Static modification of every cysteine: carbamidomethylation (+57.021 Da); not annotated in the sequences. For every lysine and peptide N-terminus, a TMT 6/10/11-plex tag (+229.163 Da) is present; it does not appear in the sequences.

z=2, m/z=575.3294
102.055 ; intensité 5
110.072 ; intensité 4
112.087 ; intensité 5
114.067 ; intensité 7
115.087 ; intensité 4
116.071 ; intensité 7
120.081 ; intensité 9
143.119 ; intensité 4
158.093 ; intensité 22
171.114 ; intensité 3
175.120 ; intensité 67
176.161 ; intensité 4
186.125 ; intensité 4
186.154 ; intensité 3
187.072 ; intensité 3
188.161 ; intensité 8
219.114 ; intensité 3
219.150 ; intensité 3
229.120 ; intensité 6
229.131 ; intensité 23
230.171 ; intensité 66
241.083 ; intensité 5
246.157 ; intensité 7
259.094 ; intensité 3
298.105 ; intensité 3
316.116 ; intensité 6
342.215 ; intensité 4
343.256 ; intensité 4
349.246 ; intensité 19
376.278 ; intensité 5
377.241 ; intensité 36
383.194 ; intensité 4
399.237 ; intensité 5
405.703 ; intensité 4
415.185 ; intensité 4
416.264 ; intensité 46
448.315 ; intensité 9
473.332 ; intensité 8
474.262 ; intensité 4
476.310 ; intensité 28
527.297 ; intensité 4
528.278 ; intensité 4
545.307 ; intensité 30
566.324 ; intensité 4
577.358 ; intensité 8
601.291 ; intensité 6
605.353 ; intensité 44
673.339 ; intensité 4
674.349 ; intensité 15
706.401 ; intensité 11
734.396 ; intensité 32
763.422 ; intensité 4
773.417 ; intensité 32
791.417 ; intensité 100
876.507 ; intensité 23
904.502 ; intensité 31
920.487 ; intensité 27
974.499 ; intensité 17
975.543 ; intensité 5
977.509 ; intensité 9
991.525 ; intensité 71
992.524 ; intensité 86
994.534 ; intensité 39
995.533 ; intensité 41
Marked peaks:
immonium E 102.055
immonium R-NH3 112.087
immonium F 120.081
int(GL-CO) 143.119
y1-NH3 158.093
int(GL) 171.114
y1 175.120
int(EG) 187.072
int(VE) 229.120
y2-NH3 229.131
cleaved tag 230.171
int(EE-H2O) 241.083
y2 246.157
int(EE) 259.094
int(EEG-H2O) 298.105
int(EEG) 316.116
y3-NH3 342.215
a1 349.246
b1 377.241
y4-NH3 399.237
int(VEEG) 415.185
y4 416.264
a2 448.315
b2 476.310
y5-H2O 527.297
y5-NH3 528.278
y5 545.307
precursor-H2O++ 566.324
a3 577.358
b3 605.353
y6 674.349
a4 706.401
b4 734.396
a5 763.422
y7 773.417
b5 791.417
a6 876.507
b6 904.502
b7 975.543
Proposed peptide: FVEEGLAR
How sure: confident
PTMs: only the fixed ones
Formula: C49[13C]4H85N12[15N]O15
Calculated mass: 1148.6393 Da
Precursor error: +4.3 ppm
Explained intensity: 66%
Cleavages seen: 7 of 7
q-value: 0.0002
Source protein: tRNA/rRNA methyltransferase (SpoU) (Dhaf_0218, B8FZK3)
Protein's organism: Desulfitobacterium hafniense

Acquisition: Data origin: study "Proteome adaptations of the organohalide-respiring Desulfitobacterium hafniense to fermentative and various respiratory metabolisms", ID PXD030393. The sample is from Desulfitobacterium hafniense DCB-2. Protein cleavage by trypsin. Mass spectrometer Orbitrap Fusion Lumos, fragmentation HCD.